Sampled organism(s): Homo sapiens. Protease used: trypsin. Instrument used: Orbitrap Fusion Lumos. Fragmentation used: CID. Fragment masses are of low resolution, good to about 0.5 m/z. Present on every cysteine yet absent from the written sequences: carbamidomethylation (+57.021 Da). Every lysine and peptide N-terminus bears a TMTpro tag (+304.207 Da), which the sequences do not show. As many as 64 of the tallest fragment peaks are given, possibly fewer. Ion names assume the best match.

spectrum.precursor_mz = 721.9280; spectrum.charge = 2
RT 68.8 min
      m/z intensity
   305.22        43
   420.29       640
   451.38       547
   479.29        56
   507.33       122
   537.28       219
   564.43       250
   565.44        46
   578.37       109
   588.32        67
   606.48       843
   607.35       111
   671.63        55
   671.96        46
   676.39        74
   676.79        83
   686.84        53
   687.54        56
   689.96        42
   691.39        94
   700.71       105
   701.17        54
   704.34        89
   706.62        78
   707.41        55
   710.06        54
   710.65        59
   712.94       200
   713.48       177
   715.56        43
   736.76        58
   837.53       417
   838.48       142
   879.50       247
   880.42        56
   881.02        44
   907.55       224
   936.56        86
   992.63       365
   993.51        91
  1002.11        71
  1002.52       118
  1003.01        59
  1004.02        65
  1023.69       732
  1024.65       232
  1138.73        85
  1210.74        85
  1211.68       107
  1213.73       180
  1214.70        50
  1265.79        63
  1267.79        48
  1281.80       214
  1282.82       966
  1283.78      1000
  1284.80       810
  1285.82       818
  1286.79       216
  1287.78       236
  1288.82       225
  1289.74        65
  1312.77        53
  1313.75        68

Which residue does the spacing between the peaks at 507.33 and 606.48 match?
Delta = 99.15; match: valine (V) (residue mass 99.07).

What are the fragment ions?
y1 +K (451.38), y2 +L (564.43), y4 +IC (837.53), y5 +V (936.56), y6 +S (1023.69), b1 +D (420.29), b2 +S (507.33), b3 +V (606.48), b5 +IC (879.50), b6 +L (992.63), y3-H2O (706.62), b3-H2O (588.32), a2 (479.29), a3 (578.37), precursor-H2O^2 (712.94), y2+i (565.44), b3+i (607.35), y4+i (838.48), b5+i (880.42), b6+i (993.51), y6+i (1024.65)

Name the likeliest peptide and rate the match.
DSVICLK (95%)

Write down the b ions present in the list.
b1, b2, b3, b5 and b6.

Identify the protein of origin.
Complement decay-accelerating factor (CD55, P08174), residues 77 to 83.

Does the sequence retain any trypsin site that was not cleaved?
Missed cleavages: none.